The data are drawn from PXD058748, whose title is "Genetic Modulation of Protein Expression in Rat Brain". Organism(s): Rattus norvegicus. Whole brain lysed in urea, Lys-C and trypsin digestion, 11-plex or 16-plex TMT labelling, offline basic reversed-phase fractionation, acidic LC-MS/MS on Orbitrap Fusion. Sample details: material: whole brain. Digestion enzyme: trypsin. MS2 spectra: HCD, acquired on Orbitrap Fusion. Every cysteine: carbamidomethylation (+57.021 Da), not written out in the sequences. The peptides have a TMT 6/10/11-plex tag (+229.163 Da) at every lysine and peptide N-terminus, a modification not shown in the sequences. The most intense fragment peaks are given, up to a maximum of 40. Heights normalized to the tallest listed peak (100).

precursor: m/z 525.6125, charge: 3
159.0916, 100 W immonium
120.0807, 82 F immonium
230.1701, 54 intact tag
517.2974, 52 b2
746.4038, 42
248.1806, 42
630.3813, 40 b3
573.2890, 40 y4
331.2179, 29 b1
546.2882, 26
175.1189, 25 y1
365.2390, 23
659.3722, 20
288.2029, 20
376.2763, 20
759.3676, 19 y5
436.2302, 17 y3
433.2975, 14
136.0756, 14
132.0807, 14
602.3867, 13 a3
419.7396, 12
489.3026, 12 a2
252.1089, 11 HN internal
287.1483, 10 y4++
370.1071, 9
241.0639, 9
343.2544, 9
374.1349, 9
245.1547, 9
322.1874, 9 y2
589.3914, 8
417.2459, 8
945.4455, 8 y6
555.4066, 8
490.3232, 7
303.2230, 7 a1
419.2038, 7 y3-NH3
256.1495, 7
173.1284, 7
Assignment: TWLWWHNFR
Confidence in the match: secure, 99%
Modified residues: only the fixed ones; Mass error: +0.7 ppm; Neutral mass: 1573.816 Da; Order taken from the database: none